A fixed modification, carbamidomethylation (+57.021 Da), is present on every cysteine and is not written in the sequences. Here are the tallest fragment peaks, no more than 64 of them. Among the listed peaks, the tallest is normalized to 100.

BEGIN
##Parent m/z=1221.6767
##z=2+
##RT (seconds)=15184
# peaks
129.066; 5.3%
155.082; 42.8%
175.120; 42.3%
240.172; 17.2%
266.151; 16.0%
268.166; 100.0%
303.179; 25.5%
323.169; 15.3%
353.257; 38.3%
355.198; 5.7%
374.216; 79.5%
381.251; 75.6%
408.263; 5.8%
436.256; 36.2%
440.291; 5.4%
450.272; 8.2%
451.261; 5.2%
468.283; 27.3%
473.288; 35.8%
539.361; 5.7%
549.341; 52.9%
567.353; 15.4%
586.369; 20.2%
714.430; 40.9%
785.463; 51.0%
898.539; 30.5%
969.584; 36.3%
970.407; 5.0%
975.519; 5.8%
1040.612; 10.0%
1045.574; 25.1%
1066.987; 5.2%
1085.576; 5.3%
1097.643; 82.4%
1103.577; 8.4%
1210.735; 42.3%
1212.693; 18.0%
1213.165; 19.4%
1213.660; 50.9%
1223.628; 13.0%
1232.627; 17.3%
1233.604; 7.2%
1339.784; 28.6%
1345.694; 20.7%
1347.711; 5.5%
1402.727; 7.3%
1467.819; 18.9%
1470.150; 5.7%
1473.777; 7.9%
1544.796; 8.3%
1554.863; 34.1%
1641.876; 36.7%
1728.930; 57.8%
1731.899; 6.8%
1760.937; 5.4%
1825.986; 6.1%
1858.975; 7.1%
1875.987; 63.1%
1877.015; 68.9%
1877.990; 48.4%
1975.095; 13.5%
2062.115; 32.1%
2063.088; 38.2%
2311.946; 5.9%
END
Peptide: PGLISVFSSSQELGAALAQLVAQR, 99%
Mods: none
Calculated monoisotopic mass: 2441.3278 Da
Precursor mass error: +4.5 ppm
Backbone bonds with an ion: 22 of 23
Taxon: Homo sapiens
Residues the ladder does not order: P1-G2
Fragment assignments:
int GA	129.066
b2	155.082
y1	175.120
a3	240.172
b3	268.166
y2	303.179
a4	353.257
y3	374.216
b4	381.251
a5	440.291
b5-18	450.272
b5	468.283
y4	473.288
a6	539.361
b6-18	549.341
b6	567.353
y5	586.369
b7	714.430
y7	785.463
y8	898.539
y9	969.584
b10	975.519
y10	1040.612
b11-18	1085.576
y11	1097.643
b11	1103.577
y12	1210.735
prec-17^2	1213.165
prec-17^2 iso1	1213.660
b12	1232.627
y13	1339.784
b13	1345.694
b14	1402.727
y14	1467.819
b15	1473.777
b16	1544.796
y15	1554.863
y16	1641.876
b18	1728.930
y18-17	1858.975
y18	1875.987
y19	1975.095
y20	2062.115

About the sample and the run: The sample was obtained from Homo sapiens. Conditions of this sample: material: cell line; clinical group: cervical cancer; strain: ME180C13. Fragmentation type: HCD.